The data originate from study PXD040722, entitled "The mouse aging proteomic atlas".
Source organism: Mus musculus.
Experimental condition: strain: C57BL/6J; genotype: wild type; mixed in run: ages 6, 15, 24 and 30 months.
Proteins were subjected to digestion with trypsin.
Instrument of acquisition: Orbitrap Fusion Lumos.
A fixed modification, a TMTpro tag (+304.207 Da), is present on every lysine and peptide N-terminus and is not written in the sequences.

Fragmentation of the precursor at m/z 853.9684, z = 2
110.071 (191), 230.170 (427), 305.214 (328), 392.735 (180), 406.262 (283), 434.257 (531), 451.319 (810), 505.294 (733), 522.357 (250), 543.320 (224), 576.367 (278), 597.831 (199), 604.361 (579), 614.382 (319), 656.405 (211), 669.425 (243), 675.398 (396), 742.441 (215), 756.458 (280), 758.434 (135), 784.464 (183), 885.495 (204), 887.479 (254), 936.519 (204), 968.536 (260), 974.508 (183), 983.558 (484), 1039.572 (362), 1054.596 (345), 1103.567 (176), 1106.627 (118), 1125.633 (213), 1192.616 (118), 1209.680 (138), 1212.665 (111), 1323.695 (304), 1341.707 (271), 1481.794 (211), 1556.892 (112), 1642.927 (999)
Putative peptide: EAVAM[Oxidation]ESFAK
Confidence: 99%
Calculated monoisotopic mass: 1705.9206 Da; Precursor mass error: +1.0 ppm; Matched intensity: 54%; Bond coverage: 9 of 9; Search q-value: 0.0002; Precursor neutral mass: 1705.922 Da; Stretches of unproven order: none
Fragment matches: 305.214 whole tag | 406.262 a1 | 434.257 b1 | 451.319 y1 | 505.294 b2 | 522.357 y2 | 576.367 a3 | 604.361 b3 | 669.425 y3 | 675.398 b4 | 756.458 y4 | 758.434 b5-CH4SO | 885.495 y5 | 887.479 b6-CH4SO | 968.536 y6-CH4SO | 974.508 b7-CH4SO | 1039.572 y7-CH4SO | 1103.567 y7 | 1192.616 b9-CH4SO | 1209.680 y9-CH4SO